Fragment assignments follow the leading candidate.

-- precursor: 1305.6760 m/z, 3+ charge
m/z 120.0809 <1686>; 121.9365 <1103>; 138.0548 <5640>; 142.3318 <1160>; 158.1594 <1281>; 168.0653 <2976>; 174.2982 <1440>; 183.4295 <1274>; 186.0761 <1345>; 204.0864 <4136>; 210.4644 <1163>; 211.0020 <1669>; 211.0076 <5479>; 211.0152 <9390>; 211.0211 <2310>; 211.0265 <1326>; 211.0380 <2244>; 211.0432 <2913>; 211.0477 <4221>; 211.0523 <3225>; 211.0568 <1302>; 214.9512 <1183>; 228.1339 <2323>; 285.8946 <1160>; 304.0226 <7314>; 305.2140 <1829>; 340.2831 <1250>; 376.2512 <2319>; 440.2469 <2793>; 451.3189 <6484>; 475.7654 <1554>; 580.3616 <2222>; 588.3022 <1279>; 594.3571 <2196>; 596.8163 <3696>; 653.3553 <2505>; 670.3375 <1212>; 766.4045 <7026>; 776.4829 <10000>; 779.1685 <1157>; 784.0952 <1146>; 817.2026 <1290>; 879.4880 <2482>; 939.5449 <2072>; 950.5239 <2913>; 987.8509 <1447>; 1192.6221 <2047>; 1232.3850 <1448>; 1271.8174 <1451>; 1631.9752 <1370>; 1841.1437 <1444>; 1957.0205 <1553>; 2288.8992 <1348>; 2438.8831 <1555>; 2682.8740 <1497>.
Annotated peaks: 451.3189 [y1+], 580.3616 [y2+], 776.4829 [y4+], 939.5449 [y5+], 376.2512 [b1+], 594.3571 [b3+], 766.4045 [b5+], 879.4880 [b6+], 950.5239 [b7+], 1192.6221 [b9+], 120.0809 [imm F], 305.2140 [whole tag]
Peptide candidates:
- (tmtpro)-AFAGDIANQLATDAVQIFGGYGFNTEYPVEK(tmtpro) (90%)
Mods: a TMTpro tag on the N-terminus and a TMTpro tag on K31
Elemental formula: C167[13C]14H270N38[15N]4O54
Monoisotopic mass: 3914.0024 Da
Mass error: +1.0 ppm
Intensity explained: 31%
Backbone bonds with an ion: 10 of 30
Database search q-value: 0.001
Protein: Medium-chain specific acyl-CoA dehydrogenase, mitochondrial (Acadm, P08503)
Taxon: Rattus norvegicus
Measured neutral mass: 3914.006 Da
Order not fixed by the main ion series: F2-A3, G4-D5, N8-Q9, L10-E26, P28-V29

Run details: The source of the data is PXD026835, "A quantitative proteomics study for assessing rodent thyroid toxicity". Taxonomy: Rattus norvegicus. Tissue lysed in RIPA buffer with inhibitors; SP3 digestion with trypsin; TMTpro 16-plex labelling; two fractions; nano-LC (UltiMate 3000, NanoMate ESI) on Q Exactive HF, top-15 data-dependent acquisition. Recorded for this sample: strain: Wistar (RjHan:WI), male; material: liver; fraction: 2. The digesting enzyme was trypsin. Acquired on Q Exactive HF with HCD.